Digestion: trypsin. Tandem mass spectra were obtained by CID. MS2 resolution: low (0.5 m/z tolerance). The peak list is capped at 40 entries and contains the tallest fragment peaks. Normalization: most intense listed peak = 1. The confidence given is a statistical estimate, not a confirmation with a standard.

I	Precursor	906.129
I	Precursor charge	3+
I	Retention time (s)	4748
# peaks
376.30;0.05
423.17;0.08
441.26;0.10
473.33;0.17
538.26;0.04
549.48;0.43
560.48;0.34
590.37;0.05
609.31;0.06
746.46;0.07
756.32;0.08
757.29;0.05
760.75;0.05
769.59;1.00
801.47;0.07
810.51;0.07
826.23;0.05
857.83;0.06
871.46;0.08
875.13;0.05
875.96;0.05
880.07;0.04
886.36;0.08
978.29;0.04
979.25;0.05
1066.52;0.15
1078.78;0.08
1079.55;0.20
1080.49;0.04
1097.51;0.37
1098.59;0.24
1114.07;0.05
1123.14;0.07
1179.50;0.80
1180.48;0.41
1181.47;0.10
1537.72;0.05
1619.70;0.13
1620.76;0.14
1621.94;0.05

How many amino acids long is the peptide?
Peptide length = 21 residues.

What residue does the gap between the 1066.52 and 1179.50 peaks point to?
Gap 112.98: leucine or isoleucine (L/I), residue mass 113.08.

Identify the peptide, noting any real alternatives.
(+229.16)-SYEPSSGEIPQSQPEDPVSPK(+229.16)
Probability correct: 99%
Close rivals: nothing close

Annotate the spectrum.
{"y1": 376.30, "y2": 473.33, "y3": 560.48, "y5": 756.32, "y6": 871.46, "y8": 1097.51, "y8²⁺": 549.48, "y12": 1537.72, "y12²⁺": 769.59, "y13²⁺": 826.23, "b3": 609.31, "b8": 1066.52, "b9": 1179.50, "b12²⁺": 746.46, "b13": 1619.70, "b13²⁺": 810.51, "b13-H2O²⁺": 801.47, "y5+i": 757.29, "y8+i": 1098.59, "b9+i": 1180.48, "b13+i": 1620.76}

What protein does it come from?
480-kDa ankyrinG (Ank3, W6PPR4), residues 2165 to 2185.

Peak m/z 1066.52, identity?
The ion at m/z 1066.52 is b8, corresponding to the first 8 residues (SYEPSSGE), charge 1+.

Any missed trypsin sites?
Missed cleavages: none.

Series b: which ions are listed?
b3, b8, b9, b12 and b13.